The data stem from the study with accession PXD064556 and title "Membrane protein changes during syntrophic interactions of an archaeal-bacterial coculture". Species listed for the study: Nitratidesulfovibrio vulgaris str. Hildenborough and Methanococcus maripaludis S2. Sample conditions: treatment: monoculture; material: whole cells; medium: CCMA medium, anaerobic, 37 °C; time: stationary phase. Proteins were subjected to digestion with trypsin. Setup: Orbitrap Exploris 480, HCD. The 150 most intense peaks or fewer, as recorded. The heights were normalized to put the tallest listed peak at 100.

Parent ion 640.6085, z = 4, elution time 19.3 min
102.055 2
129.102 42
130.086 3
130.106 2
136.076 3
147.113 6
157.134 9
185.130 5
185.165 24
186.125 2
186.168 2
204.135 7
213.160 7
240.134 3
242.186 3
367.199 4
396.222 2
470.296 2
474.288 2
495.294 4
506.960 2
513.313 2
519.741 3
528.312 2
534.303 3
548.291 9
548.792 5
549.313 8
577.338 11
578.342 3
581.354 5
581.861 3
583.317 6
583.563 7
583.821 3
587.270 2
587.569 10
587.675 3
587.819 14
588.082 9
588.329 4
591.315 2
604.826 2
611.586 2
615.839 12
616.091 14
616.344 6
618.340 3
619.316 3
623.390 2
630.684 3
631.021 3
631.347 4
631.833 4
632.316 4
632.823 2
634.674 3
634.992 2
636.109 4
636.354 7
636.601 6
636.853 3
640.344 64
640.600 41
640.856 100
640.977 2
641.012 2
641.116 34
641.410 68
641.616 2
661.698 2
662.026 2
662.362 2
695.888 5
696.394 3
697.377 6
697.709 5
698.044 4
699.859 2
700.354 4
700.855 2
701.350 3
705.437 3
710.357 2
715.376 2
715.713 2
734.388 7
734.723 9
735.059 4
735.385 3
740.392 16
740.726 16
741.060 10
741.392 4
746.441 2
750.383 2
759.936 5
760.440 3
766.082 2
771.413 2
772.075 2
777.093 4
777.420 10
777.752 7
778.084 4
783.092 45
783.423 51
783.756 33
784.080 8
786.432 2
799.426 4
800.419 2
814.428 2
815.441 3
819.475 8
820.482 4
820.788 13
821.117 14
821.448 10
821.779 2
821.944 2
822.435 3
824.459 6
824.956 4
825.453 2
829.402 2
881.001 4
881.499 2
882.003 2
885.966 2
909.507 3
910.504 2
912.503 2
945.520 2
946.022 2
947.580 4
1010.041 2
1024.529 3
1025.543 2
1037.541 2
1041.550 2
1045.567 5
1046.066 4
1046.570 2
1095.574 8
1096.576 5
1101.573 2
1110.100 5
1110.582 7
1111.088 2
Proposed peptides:
1. VLKEAEELEKNDTLKNKPLYGK - 99%
Modifications: none
Molecular formula: C114H191N29O37
Monoisotopic mass: 2558.3956 Da
Precursor error: +3.6 ppm
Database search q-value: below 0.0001
From protein: Glutamyl-tRNA(Gln) amidotransferase subunit A (gatA, Q6LX43)
Residues: 29-50
Neutral mass: 2558.405 Da
Order taken from the database: N11-D12, P18-L19
Fragment annotation: 783.423 (y20^3 iso1) | 783.092 (y20^3) | 129.102 (y1-18) | 783.756 (y20^3 iso2) | 185.165 (a2) | 740.392 (y19^3) | 740.726 (y19^3 iso1) | 587.819 (y20^4 iso1) | 616.091 (y21^4 iso1) | 821.117 (y21^3 iso1) | 820.788 (y21^3) | 615.839 (y21^4) | 577.338 (y5) | 587.569 (y20^4) | 741.060 (y19^3 iso2) | 821.448 (y21^3 iso2) | 819.475 (y7) | 204.135 (y2) | 636.354 (precursor-17^4) | 213.160 (b2) | 147.113 (y1) | 824.459 (y14^2) | 616.344 (y21^4 iso2) | 697.377 (y18^3) | 636.601 (precursor-17^4 iso1) | 697.709 (y18^3 iso1) | 1110.100 (y19^2) | 695.888 (y12^2) | 581.354 (y10^2) | 759.936 (y13^2) | 1045.567 (y18^2) | 367.199 (y3) | 1046.066 (y18^2 iso1) | 881.001 (y15^2) | 799.426 (b7) | 824.956 (y14^2 iso1) | 700.354 (b12^2 iso1) | 820.482 (y7 iso1) | 947.580 (y8) | 636.109 (precursor-18^4) | 741.392 (y19^3 iso3) | 698.044 (y18^3 iso2) | 760.440 (y13^2 iso1) | 578.342 (y5 iso1) | 242.186 (internal LK) | 696.394 (y12^2 iso1) | 136.076 (imm(Y)) | 130.086 (y1-17) | 631.021 (y16^3 iso1) | 636.853 (precursor-17^4 iso2) | 587.675 (y15^3) | 815.441 (y14-18^2) | 705.437 (y6) | 581.861 (y10^2 iso1) | 1024.529 (b9-17) | 630.684 (y16^3) | 699.859 (b12^2) | 130.106 (y1-18 iso1) | 945.520 (y16^2) | 1101.573 (y19-17^2) | 102.055 (imm(E)) | 1046.570 (y18^2 iso2) | 661.698 (b17^3) | 881.499 (y15^2 iso1) | 946.022 (y16^2 iso1) | 700.855 (b12^2 iso2) | 882.003 (y15^2 iso2) | 474.288 (y8^2) | 186.168 (a2 iso1) | 821.779 (y21^3 iso3) | 186.125 (y2-18) | 470.296 (b4) | 1041.550 (b9) | 506.960 (y13^3) | 1010.041 (y17^2) | 825.453 (y14^2 iso2) | 912.503 (b8) | 750.383 (b13^2)